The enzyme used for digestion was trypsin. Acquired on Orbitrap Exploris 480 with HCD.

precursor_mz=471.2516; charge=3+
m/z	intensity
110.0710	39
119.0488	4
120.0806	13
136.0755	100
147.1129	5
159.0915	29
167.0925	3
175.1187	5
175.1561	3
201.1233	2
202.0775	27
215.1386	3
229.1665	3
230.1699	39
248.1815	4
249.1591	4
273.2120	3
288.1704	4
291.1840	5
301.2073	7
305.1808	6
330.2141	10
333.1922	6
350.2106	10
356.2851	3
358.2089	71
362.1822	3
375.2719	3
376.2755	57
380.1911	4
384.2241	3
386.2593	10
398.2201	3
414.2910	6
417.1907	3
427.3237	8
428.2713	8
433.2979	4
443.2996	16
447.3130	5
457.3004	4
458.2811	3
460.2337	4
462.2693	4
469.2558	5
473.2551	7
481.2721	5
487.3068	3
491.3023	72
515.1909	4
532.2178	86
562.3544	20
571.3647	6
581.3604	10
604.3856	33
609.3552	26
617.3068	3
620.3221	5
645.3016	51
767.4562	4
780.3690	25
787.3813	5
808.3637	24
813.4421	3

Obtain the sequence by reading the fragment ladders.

The precursor sits at m/z 471.2516 with charge 3+, so the neutral mass is 1410.733 Da.

The y series is read from the C-terminus and starts from water plus a proton (19.018):
y1 376.2755: +357.2577 = K(+229.16)
y2 491.3023: +115.0268 = D
y3 604.3856: +113.0833 = L/I
y4 767.4562: +163.0706 = Y
From the last y ion up to MH+: 644.28 = a stretch of undetermined residues

The b series goes from the N-terminus, and its starting value is a proton (1.007):
b(n) 417.1907: +416.1834 = a stretch of undetermined residues
b(n) 532.2178: +115.0271 = D
b(n) 645.3016: +113.0838 = L/I
b(n) 808.3637: +163.0621 = Y
From: last b ion; to: whole peptide (MH+ - H2O); difference: 585.37 = a stretch of undetermined residues

From these steps alone: (416.1834 Da)DLYLDK[+229.1629]. Each L may be isoleucine.

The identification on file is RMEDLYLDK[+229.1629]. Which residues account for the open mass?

416.1834 Da is RME, whose residues add up to 416.184.
Its calculated mass is 1410.738 Da, and the precursor gives 1410.733.

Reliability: almost certain
Labelled peaks:
ion	m/z
y1	376.28
y2	491.30
y3	604.39
y4	767.46
y4^2	384.22
b3	417.19
b4	532.22
b5	645.30
b6	808.36
b4-NH3	515.19
a5	617.31
a6	780.37
imm. Y	136.08
intact tag	230.17